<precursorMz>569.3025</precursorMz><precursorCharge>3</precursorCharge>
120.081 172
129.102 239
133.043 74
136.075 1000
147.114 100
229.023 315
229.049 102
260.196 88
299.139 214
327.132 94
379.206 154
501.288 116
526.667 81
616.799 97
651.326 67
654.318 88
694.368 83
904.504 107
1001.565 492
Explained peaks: 147.114 -> y1, 260.196 -> y2, 694.368 -> y6, 904.504 -> y8, 1001.565 -> y9, 501.288 -> y9^2+, 327.132 -> b2, 129.102 -> y1-H2O, 299.139 -> a2, 379.206 -> internal LQH, 120.081 -> imm(F), 136.075 -> imm(Y)
Proposed peptide: YYLQHPPISFAELK
Est. probability: 90%
PTMs: none; Calculated monoisotopic mass: 1704.8875 Da; Error: -1.1 ppm; Share of listed intensity explained: 78%; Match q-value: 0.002; Taxon: Homo sapiens; Cleavage: one end was not made by the enzyme; Residues the ladder does not order: L3-H5, P7-I8, S9-E12

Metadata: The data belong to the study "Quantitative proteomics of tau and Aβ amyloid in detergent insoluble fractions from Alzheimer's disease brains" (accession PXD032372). Organism: Homo sapiens. Conditions of this sample: material: frontal cortex; clinical group: Alzheimer's disease. The peptides result from digestion with trypsin. Instrument used: Orbitrap Eclipse. Fragmentation used: HCD.